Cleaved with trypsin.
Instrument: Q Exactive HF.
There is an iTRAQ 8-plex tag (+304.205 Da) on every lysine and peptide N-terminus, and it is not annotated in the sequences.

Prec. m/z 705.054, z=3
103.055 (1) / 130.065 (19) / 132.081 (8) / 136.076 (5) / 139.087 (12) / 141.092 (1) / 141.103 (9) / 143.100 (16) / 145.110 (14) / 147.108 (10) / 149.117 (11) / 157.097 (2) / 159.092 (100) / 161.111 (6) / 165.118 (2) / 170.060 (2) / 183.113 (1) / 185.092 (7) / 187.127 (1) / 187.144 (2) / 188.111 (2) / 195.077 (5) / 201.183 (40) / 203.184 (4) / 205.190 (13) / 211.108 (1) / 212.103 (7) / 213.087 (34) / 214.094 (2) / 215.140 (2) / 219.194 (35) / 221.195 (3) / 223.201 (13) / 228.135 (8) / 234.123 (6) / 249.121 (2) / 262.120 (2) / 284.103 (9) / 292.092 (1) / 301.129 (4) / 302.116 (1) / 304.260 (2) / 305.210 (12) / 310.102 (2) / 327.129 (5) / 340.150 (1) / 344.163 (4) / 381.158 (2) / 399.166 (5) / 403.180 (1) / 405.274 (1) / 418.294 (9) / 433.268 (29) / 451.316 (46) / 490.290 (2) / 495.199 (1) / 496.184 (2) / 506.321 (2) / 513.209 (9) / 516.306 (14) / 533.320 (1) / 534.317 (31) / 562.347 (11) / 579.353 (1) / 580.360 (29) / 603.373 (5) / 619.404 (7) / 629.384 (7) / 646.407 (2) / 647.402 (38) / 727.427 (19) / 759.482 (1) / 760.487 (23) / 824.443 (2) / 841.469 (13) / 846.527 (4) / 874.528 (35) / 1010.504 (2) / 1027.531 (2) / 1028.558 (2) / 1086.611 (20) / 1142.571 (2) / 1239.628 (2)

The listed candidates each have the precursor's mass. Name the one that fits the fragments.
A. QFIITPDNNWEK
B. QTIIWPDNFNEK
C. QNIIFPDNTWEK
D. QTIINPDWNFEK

Candidate D: QTIINPDWNFEK. Count the b and y ions that match: 3 for A, 7 for B, 3 for C and 12 for D.

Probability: 99%
Ions assigned: {"y_1": 451.316, "y_2": 580.360, "y_3": 727.427, "y_4": 841.469, "y_6": 1142.571, "y_7": 1239.628, "b_1": 433.268, "b_2": 534.317, "b_3": 647.402, "b_4": 760.487, "b_5": 874.528, "b_7": 1086.611, "y_2-H2O": 562.347, "y_4-NH3": 824.443, "b_2-H2O": 516.306, "a_1": 405.274, "a_2": 506.321, "a_3": 619.404, "a_5": 846.527, "PD-CO internal": 185.092, "TI-CO internal": 187.144, "NP internal": 212.103, "PD internal": 213.087, "TI internal": 215.140, "IN internal": 228.135, "NF-CO internal": 234.123, "NF internal": 262.120, "WN internal": 301.129, "NPD internal": 327.129, "PDW internal": 399.166, "NPDW internal": 513.209, "imm. W": 159.092, "whole tag": 305.210}